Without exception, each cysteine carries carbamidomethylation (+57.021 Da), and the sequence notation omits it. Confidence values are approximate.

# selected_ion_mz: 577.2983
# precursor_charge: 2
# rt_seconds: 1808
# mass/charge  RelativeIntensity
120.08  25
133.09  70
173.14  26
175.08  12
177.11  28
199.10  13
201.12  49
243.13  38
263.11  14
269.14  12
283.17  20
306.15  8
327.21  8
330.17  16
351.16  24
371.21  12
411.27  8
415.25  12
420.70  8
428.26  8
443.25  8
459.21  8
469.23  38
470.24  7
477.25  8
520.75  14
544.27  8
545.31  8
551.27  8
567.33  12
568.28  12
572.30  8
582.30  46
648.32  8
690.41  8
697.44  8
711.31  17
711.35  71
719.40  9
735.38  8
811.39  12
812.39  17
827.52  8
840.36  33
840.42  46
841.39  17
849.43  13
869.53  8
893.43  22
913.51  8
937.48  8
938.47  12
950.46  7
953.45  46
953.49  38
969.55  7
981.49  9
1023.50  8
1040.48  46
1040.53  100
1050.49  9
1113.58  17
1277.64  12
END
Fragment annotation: 1040.53: y8 | 711.35: y5 | 201.12: b2 | 582.30: y4 | 469.23: y3 | 953.49: y7 | 840.36: y6 | 520.75: y8^2 | 568.28: p-H2O^2 | 306.15: y2 | 420.70: y6^2 | 443.25: b4 | 459.21: int. SLEE | 477.25: y7^2 | 572.30: b5 | 1023.50: y8-NH3
Suggested sequence: ISLEELYMR
Estimated probability: 99%
PTMs: none
Calculated mass: 1152.5849 Da
Intensity explained: 37%
Cleavages seen: 7 of 8

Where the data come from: Sample organism: Opisthorchis viverrini. Sample details: material: 120k extracellular vesicles from adult worm excretory/secretory products; medium: RPMI 1640 with 1% glucose; extract: intravesicular cargo proteins (sonication release); fraction: gel slice 1. Peptides were produced with trypsin as the protease. Acquired on TripleTOF 6600.